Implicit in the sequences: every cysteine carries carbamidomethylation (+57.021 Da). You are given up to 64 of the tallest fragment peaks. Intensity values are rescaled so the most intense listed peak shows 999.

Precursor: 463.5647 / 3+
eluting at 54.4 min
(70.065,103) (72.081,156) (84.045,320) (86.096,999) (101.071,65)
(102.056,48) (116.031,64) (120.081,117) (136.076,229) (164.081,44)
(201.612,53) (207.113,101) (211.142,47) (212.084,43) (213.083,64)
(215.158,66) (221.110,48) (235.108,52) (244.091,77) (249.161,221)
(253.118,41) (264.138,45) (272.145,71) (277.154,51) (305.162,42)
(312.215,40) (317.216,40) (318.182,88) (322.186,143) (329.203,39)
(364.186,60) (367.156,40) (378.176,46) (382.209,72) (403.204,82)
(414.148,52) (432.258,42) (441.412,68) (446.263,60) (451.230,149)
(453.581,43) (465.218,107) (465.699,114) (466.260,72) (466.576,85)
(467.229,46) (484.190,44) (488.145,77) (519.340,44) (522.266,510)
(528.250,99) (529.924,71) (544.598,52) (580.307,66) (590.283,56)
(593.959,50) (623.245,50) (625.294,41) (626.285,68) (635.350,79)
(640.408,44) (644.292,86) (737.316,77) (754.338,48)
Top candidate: YLSFDQIAEFR (0.99)
Chemical formula: C65H93N15O19 | Theoretical neutral mass: 1387.6772 Da | Error: -3.6 ppm | Explained intensity: 58% | Bond coverage: 7 of 10 | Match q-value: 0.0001 | Protein match: Aconitate hydratase B (acnB, A0ABR6V843) | Neutral mass: 1387.672 Da | Order taken from the database: Y1-L2, F4-D5, F10-R11
Ions assigned: 86.096 [immonium L/I]; 522.266 [y4]; 84.045 [immonium E-H2O]; 136.076 [immonium Y]; 249.161 [a2]; 451.230 [y3]; 322.186 [y2]; 120.081 [immonium F]; 207.113 [internal SF-CO]; 318.182 [y5^2]; 635.350 [y5]; 244.091 [internal DQ]; 737.316 [b6-NH3]; 382.209 [y6^2]; 626.285 [b5]; 101.071 [immonium Q]; 364.186 [b3]; 235.108 [internal SF]; 277.154 [b2]; 754.338 [b6]; 102.056 [immonium E]; 305.162 [y2-NH3]

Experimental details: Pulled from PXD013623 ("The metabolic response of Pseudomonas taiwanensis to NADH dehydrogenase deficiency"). Material from Pseudomonas taiwanensis was analysed. Cells sampled at OD600 0.5, 2.5 and after glucose depletion; proteins extracted from biomass and prepared for shotgun proteomics by a published protocol; LC-MS on an Agilent 6550 iFunnel Q-TOF. Recorded for this sample: strain: VLB120; material: cells. Protease: trypsin. Instrument: 6550 iFunnel Q-TOF LC/MS.